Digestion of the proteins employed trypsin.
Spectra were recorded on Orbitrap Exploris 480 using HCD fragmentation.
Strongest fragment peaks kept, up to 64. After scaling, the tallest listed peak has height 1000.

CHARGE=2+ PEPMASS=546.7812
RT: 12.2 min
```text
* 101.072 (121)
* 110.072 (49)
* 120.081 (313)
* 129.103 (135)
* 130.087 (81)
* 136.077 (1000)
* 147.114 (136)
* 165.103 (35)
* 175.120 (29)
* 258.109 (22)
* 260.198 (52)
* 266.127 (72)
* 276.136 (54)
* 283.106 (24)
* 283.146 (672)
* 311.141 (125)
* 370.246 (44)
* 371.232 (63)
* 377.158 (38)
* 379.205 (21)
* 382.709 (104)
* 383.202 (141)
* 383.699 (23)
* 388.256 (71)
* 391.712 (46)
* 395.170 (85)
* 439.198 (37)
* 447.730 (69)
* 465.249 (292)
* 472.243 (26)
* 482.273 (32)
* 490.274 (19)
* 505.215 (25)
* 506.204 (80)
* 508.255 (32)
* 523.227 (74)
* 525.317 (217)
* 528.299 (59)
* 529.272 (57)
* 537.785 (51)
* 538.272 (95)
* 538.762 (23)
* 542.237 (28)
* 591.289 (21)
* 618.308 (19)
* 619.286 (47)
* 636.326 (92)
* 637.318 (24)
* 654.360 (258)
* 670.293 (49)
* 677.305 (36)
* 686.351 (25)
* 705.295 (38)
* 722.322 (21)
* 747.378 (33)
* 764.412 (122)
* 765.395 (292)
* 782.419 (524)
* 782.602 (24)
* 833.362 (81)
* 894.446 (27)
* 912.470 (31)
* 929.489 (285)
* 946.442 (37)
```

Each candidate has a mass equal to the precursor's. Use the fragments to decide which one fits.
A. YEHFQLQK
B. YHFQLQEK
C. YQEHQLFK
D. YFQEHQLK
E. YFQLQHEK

D: YFQEHQLK. Count of matched b and y ions: 6 for A, 4 for B, 4 for C, 14 for D and 9 for E.

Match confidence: confident, 99%
Interpreted peaks:
- immonium Q, 101.072
- immonium H, 110.072
- immonium F, 120.081
- y1-H2O, 129.103
- y1-NH3, 130.087
- immonium Y, 136.077
- y1, 147.114
- int QE, 258.109
- y2, 260.198
- int HQ, 266.127
- int FQ, 276.136
- a2, 283.146
- b2, 311.141
- y3-H2O, 370.246
- y3-NH3, 371.232
- int QEH-H2O, 377.158
- y6-H2O^2+, 382.709
- y6-NH3^2+, 383.202
- y3, 388.256
- y6^2+, 391.712
- int QEH, 395.170
- b3, 439.198
- y7^2+, 465.249
- int EHQL, 508.255
- int QEHQ, 523.227
- y4, 525.317
- prec-NH3^2+, 538.272
- int FQEH, 542.237
- y5, 654.360
- a5, 677.305
- b5, 705.295
- y6-H2O, 764.412
- y6-NH3, 765.395
- y6, 782.419
- b6, 833.362
- y7-NH3, 912.470
- y7, 929.489
- b7, 946.442